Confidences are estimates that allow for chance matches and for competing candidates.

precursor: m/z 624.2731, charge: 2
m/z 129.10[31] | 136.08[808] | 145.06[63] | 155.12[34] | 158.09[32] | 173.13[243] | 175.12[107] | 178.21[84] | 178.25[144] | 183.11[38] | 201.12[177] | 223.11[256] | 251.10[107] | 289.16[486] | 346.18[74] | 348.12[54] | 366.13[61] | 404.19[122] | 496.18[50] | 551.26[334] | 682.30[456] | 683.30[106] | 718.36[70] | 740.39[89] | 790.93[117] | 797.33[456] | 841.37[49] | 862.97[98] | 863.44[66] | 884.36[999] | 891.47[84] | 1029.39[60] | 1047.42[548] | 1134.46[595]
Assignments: y1 (175.12), y3 (289.16), y4 (404.19), y5 (551.26), y6 (682.30), y7 (797.33), y8 (884.36), y9 (1047.42), y10 (1134.46), b2 (201.12), y1-NH3 (158.09), b2-H2O (183.11), b3-H2O (346.18), a2 (173.13), internal-SY-CO (223.11), internal-SY (251.10), internal-YSD (366.13), imm Y (136.08)
Peptide call: LSYSDMFDGGR (99%)
Theoretical neutral mass: 1246.5288 Da | Precursor error: +2.3 ppm | Cleavages seen: 9 of 10 | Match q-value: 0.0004 | Source protein: Uncharacterized protein (I4F81_010823, A0ACC3CDT1) | Observed mass: 1246.532 Da | Stretches of unproven order: none

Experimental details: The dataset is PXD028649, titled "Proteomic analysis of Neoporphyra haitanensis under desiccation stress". Sample from Pyropia haitanensis. Sample details: material: thalli; treatment: desiccation to 5% relative water content. Proteolysis was carried out with trypsin. The measurements used Orbitrap Fusion Lumos as the mass spectrometer and HCD for fragmentation.